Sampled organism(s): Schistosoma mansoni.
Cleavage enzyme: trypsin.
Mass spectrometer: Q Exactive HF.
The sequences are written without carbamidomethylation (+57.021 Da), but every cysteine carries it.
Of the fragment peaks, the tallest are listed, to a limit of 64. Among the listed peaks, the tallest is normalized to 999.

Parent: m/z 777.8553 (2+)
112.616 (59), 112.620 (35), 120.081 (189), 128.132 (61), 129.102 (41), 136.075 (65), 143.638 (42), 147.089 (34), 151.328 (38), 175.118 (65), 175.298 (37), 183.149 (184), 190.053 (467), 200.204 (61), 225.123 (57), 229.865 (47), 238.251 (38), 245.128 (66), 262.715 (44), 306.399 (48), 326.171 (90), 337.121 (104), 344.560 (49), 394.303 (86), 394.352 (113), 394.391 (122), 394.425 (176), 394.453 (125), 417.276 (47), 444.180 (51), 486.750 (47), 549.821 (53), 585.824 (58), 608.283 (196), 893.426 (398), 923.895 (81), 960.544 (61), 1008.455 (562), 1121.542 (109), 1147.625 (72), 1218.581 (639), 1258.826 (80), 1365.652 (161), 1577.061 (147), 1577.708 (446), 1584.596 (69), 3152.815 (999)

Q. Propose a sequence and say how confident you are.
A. (+42.01)-M(+15.99)FPIDWVCTTAR, near certain, 99%

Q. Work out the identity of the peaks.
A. 120.081 is F immonium; 175.118 is y1; 190.053 is b1; 245.128 is FP internal; 326.171 is PID internal; 337.121 is b2; 608.283 is y5; 893.426 is y7; 1008.455 is y8; 1121.542 is y9; 1218.581 is y10; 1365.652 is y11

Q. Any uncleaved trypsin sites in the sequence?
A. No, none.

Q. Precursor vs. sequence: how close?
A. A theoretical m/z of 777.8576 puts the error at -3.0 ppm.

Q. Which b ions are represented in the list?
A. b1 and b2.